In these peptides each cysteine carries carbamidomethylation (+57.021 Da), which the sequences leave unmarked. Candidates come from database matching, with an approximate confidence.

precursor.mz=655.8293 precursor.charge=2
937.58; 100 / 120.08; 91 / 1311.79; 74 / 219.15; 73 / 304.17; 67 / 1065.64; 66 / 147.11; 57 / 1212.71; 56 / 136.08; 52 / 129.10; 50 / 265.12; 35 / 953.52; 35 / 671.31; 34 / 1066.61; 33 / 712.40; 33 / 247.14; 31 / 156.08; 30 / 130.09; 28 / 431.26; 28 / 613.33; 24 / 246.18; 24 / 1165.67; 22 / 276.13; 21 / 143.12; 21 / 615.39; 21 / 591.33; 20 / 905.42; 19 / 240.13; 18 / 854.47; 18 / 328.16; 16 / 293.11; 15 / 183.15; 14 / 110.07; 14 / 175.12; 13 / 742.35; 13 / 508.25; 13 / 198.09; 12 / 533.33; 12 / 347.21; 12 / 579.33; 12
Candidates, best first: {"ACGPNVVATITAH": 0.70}
Measured neutral mass: 1309.644 Da
Fragment ions: 156.08 = y1 +H; 328.16 = y3 +TA; 613.33 = y6 +ATI; 712.40 = y7 +V; 110.07 = H immonium

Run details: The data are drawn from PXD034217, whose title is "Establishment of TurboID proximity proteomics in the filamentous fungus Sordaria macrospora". Organism(s): Sordaria macrospora. Conditions of this sample: material: mycelium; medium: Sordaria Westergaard's medium with 50 nM biotin and 40 mg/L arginine; time: 4 days growth; treatment: biotin boost 10 µM, 30 min; extract: biotin affinity purification (Strep-Tactin). Protein digestion was performed with trypsin. Measurements were performed with Q Exactive HF as the instrument. Processing: isotope clusters collapsed and converted to charge 1; other peaks left as measured.